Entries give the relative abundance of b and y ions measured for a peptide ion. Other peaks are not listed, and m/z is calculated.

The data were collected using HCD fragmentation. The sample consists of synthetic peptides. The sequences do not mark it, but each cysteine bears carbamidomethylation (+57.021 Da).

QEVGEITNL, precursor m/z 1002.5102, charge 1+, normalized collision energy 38
[132.102,14] [y1]
[246.145,118] [y2]
[258.108,999] [b2]
[347.193,64] [y3]
[357.177,396] [b3]
[414.198,138] [b4]
[543.241,136] [b5]
[871.416,11] [b8]

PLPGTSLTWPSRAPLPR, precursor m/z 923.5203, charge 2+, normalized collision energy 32
[175.119,197] [y1]
[211.144,98] [b2]
[272.172,74] [y2]
[482.309,70] [y4]
[553.346,66] [y5]
[682.870,48] [b13(2+)]
[690.891,42] [y12(2+)]
[818.452,999] [y15(2+)]
[874.994,113] [y16(2+)]
[893.532,81] [y8]
[1079.611,26] [y9]
[1180.659,50] [y10]
[1293.695,47] [b12]
[1364.732,80] [b13]
[1538.844,33] [y14]

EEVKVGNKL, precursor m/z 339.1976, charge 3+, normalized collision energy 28
[132.102,171] [y1]
[259.092,59] [b2]
[260.197,348] [y2]
[329.716,766] [y6(2+)]
[374.240,167] [y3]
[379.250,208] [y7(2+)]
[431.261,999] [y4]
[442.745,38] [b8(2+)]
[530.330,847] [y5]
[658.425,179] [y6]

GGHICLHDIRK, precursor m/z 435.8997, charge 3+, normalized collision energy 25
[115.050,37] [b2]
[147.113,25] [y1]
[208.653,16] [y3(2+)]
[252.109,382] [b3]
[263.116,9] [b5(2+)]
[266.166,16] [y4(2+)]
[303.214,24] [y2]
[319.658,9] [b6(2+)]
[334.696,202] [y5(2+)]
[365.193,77] [b4]
[388.187,233] [b7(2+)]
[391.238,61] [y6(2+)]
[416.298,346] [y3]
[445.701,273] [b8(2+)]
[471.253,404] [y7(2+)]
[502.243,9] [b9(2+)]
[525.224,124] [b5]
[527.795,999] [y8(2+)]
[531.325,489] [y4]
[580.293,39] [b10(2+)]
[596.324,178] [y9(2+)]
[624.835,14] [y10(2+)]
[638.308,101] [b6]
[668.384,153] [y5]
[781.468,43] [y6]
[890.394,23] [b8]
[941.499,17] [y7]

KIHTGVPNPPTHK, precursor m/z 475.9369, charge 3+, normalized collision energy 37
[147.113,103] [y1]
[240.650,13] [b4(2+)]
[242.186,32] [b2]
[269.161,56] [b5(2+)]
[284.172,147] [y2]
[290.166,129] [y5(2+)]
[318.695,39] [b6(2+)]
[379.245,45] [b3]
[385.219,74] [y3]
[395.714,28] [y7(2+)]
[424.243,13] [b8(2+)]
[480.293,27] [b4]
[482.272,307] [y4]
[537.314,70] [b5]
[579.325,999] [y5]
[636.383,290] [b6]
[693.368,84] [y6]
[790.421,70] [y7]
[847.478,48] [b8]

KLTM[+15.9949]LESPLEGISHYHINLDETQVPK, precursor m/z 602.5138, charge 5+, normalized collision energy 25
[147.113,48] [y1]
[242.186,50] [b2]
[244.166,288] [y2]
[245.638,60] [b4(2+)]
[286.674,15] [y5(2+)]
[302.180,28] [b5(2+)]
[343.234,92] [y3]
[366.702,151] [b6(2+)]
[410.218,167] [b7(2+)]
[465.251,23] [y8(2+)]
[471.293,27] [y4]
[490.269,401] [b4]
[522.272,47] [y9(2+)]
[572.340,60] [y5]
[578.814,31] [y10(2+)]
[617.651,46] [y16(3+)]
[618.314,45] [b16(3+)]
[647.344,41] [y11(2+)]
[660.666,99] [y17(3+)]
[698.360,198] [y18(3+)]
[701.383,84] [y6]
[730.711,938] [y19(3+)]
[731.717,292] [b19(3+)]
[732.396,257] [b6]
[759.722,999] [y20(3+)]
[776.906,68] [b14(2+)]
[797.405,161] [y13(2+)]
[802.736,105] [y21(3+)]
[816.410,80] [y7]
[819.428,114] [b7]
[840.431,50] [y22(3+)]
[840.921,58] [y14(2+)]
[925.973,92] [y16(2+)]
[926.967,67] [b16(2+)]
[929.494,66] [y8]
[990.495,97] [y17(2+)]
[1043.537,44] [y9]
[1047.037,49] [y18(2+)]

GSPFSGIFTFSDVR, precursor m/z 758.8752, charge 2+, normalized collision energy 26
[145.061,12] [b2]
[175.119,26] [y1]
[242.114,33] [b3]
[274.187,198] [y2]
[389.182,72] [b4]
[436.219,2] [y7(2+)]
[533.235,40] [b6]
[564.788,3] [y10(2+)]
[623.315,105] [y5]
[638.322,8] [y11(2+)]
[646.320,81] [b7]
[686.848,999] [y12(2+)]
[724.362,153] [y6]
[730.364,21] [y13(2+)]
[793.388,25] [b8]
[871.431,381] [y7]
[894.436,11] [b9]
[984.515,69] [y8]
[1041.536,208] [y9]
[1128.568,228] [y10]
[1243.563,5] [b12]
[1275.637,58] [y11]
[1342.631,2] [b13]
[1372.690,16] [y12]

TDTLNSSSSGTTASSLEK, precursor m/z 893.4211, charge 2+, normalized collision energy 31
[147.113,122] [y1]
[217.082,679] [b2]
[276.155,136] [y2]
[318.130,999] [b3]
[389.239,113] [y3]
[431.214,83] [b4]
[476.271,309] [y4]
[545.257,98] [b5]
[563.304,429] [y5]
[632.289,76] [b6]
[634.341,256] [y6]
[719.321,29] [b7]
[735.388,295] [y7]
[836.436,152] [y8]
[980.490,535] [y10]
[1067.521,681] [y11]
[1154.554,839] [y12]
[1241.586,901] [y13]
[1355.629,896] [y14]
[1468.713,101] [y15]
[1569.760,28] [y16]

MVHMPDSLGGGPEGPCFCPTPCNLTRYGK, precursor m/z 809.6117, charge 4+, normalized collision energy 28
[147.113,117] [y1]
[204.134,37] [y2]
[367.198,79] [y3]
[368.175,534] [b3]
[399.667,32] [b7(2+)]
[499.216,435] [b4]
[513.231,39] [b10(2+)]
[523.299,57] [y4]
[541.742,31] [b11(2+)]
[554.782,465] [y9(2+)]
[590.268,35] [b12(2+)]
[605.306,39] [y10(2+)]
[624.285,149] [y15(3+)]
[643.292,148] [y16(3+)]
[653.832,274] [y11(2+)]
[711.295,53] [b6]
[718.657,410] [y18(3+)]
[733.848,287] [y12(2+)]
[737.430,50] [y6]
[737.664,77] [y19(3+)]
[798.327,252] [b7]
[807.382,238] [y13(2+)]
[851.473,92] [y7]
[887.397,157] [y14(2+)]
[911.411,192] [b8]
[935.923,999] [y15(2+)]
[964.434,949] [y16(2+)]
[968.433,141] [b9]
[1011.504,86] [y8]
[1025.454,188] [b10]
[1028.956,204] [y17(2+)]
[1030.445,71] [b28(3+)]
[1077.482,363] [y18(2+)]
[1082.476,536] [b11]
[1105.993,110] [y19(2+)]
[1108.557,616] [y9]
[1134.503,99] [y20(2+)]
[1163.014,247] [y21(2+)]
[1209.604,61] [y10]
[1306.657,374] [y11]
[1365.593,67] [b14]
[1466.688,78] [y12]

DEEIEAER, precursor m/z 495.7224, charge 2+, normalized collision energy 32
[175.119,999] [y1]
[245.077,609] [b2]
[374.119,315] [b3]
[375.199,297] [y3]
[504.241,543] [y4]
[617.325,727] [y5]
[746.368,786] [y6]

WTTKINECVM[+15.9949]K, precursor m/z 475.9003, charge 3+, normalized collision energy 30
[147.113,371] [y1]
[277.127,16] [y4(2+)]
[288.134,66] [b2]
[294.148,395] [y2]
[393.217,211] [y3]
[398.670,14] [y6(2+)]
[437.227,109] [b7(2+)]
[455.212,49] [y7(2+)]
[519.260,472] [y8(2+)]
[553.247,353] [y4]
[569.783,536] [y9(2+)]
[620.307,999] [y10(2+)]
[640.294,204] [b10(2+)]
[682.290,221] [y5]
[796.333,580] [y6]
[909.417,491] [y7]
[1037.512,78] [y8]

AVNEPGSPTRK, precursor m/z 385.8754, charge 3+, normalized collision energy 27
[147.113,21] [y1]
[171.113,187] [b2]
[251.161,58] [y4(2+)]
[285.156,34] [b3]
[323.188,21] [y6(2+)]
[371.714,999] [y7(2+)]
[414.198,25] [b4]
[436.235,43] [y8(2+)]
[493.257,185] [y9(2+)]
[501.314,192] [y4]
[542.791,41] [y10(2+)]
[588.346,60] [y5]
[645.368,142] [y6]
[742.421,757] [y7]

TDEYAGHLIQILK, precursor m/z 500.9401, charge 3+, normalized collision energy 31
[147.113,729] [y1]
[187.144,62] [y3(2+)]
[217.082,999] [b2]
[260.197,499] [y2]
[346.124,174] [b3]
[373.281,127] [y3]
[432.787,441] [y7(2+)]
[461.298,371] [y8(2+)]
[496.816,827] [y9(2+)]
[500.740,225] [b9(2+)]
[578.348,866] [y10(2+)]
[614.424,338] [y5]
[642.869,810] [y11(2+)]
[700.383,977] [y12(2+)]
[727.508,408] [y6]
[864.567,122] [y7]
[921.588,217] [y8]
[992.625,150] [y9]

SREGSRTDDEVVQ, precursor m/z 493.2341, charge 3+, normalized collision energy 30
[147.076,540] [y1]
[244.140,6] [b2]
[246.145,115] [y2]
[337.172,4] [b6(2+)]
[373.183,5] [b3]
[387.696,2] [b7(2+)]
[445.210,80] [b8(2+)]
[502.723,228] [b9(2+)]
[567.245,854] [b10(2+)]
[616.779,999] [b11(2+)]
[617.781,135] [y11(2+)]
[666.313,609] [b12(2+)]
[673.338,2] [b6]
[1232.550,5] [b11]